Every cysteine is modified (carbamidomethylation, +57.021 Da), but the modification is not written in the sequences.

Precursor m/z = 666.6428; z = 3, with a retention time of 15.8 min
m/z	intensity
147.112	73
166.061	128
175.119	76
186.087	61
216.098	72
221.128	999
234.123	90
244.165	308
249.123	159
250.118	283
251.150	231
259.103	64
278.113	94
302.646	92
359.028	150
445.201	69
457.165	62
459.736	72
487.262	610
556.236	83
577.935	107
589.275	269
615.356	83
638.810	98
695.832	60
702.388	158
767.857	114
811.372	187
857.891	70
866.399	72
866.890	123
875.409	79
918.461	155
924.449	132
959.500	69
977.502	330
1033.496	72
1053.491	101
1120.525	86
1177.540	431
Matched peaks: 221.128 -> a2, 487.262 -> y4, 1177.540 -> y11, 589.275 -> y11^2, 811.372 -> y16^2, 249.123 -> b2, 702.388 -> y6, 918.461 -> y8, 866.890 -> y17-17^2, 767.857 -> y15^2, 638.810 -> y12^2, 1120.525 -> y10, 615.356 -> y5, 875.409 -> y17^2, 175.119 -> y1, 459.736 -> y8^2, 1033.496 -> y9, 216.098 -> internal-QS, 866.399 -> y17-18^2, 259.103 -> internal-GSN, 695.832 -> y13^2
Candidate sequences: {"TFQSGSNVGSDSESKPTNR": "99%"}
Elemental formula: C80H128N26O34 | Calculated mass: 1996.9086 Da | Explained intensity: 61% | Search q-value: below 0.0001 | Protein: Dynein light chain type 1 2 (EmuJ_000967000, A0A068YI72) | Precursor neutral mass: 1996.907 Da | Order taken from the database: T1-F2, G5-S6, S12-E13, P16-N18

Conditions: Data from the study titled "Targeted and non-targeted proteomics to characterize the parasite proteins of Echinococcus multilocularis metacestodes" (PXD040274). This sample is of Echinococcus multilocularis origin. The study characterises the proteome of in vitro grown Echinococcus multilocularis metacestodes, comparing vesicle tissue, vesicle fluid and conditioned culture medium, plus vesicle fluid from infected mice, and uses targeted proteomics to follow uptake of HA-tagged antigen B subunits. Sample details: material: metacestode vesicle tissue; method: nanoLC C18, Q Exactive, data-dependent label-free. The protein sample was treated with trypsin for digestion. Fragmentation was done with HCD.